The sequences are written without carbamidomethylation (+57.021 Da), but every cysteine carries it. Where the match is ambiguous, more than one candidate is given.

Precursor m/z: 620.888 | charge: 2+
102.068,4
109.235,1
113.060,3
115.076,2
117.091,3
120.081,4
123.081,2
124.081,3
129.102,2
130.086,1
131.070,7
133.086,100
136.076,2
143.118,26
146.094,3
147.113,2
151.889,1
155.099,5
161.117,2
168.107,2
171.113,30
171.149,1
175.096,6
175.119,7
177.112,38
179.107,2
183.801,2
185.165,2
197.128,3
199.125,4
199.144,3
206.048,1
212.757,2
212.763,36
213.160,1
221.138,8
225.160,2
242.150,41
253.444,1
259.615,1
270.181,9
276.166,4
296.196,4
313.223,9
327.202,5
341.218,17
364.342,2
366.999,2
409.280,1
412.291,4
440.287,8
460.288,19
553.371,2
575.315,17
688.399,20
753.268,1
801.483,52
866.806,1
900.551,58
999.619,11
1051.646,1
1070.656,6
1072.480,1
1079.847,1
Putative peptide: GIAVVILDALTR, probability 0.99
Molecular formula: C56H101N15O16; Calculated monoisotopic mass: 1239.7551 Da; Explained intensity: 56%; Cleavages seen: 9 of 11; Order taken from the database: G1-I2, A9-L10
Ion assignments:
| m/z | ion |
|---|---|
| 143.118 | a2 |
| 171.113 | b2 |
| 171.149 | internal VV-CO |
| 175.119 | y1 |
| 185.165 | internal VI-CO |
| 199.144 | internal VV |
| 213.160 | internal VI |
| 242.150 | b3 |
| 270.181 | internal AVV |
| 276.166 | y2 |
| 313.223 | a4 |
| 341.218 | b4 |
| 412.291 | a5 |
| 440.287 | b5 |
| 460.288 | y4 |
| 553.371 | b6 |
| 575.315 | y5 |
| 688.399 | y6 |
| 801.483 | y7 |
| 900.551 | y8 |
| 999.619 | y9 |
| 1070.656 | y10 |

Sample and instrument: Species sampled: Nicotiana benthamiana. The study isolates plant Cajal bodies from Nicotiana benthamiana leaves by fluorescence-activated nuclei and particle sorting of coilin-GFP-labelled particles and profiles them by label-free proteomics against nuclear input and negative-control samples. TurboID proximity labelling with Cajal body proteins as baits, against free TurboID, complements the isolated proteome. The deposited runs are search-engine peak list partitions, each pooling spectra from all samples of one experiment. Digestion enzyme: trypsin. Fragments with a clear isotope pattern were recalculated as singly charged ions.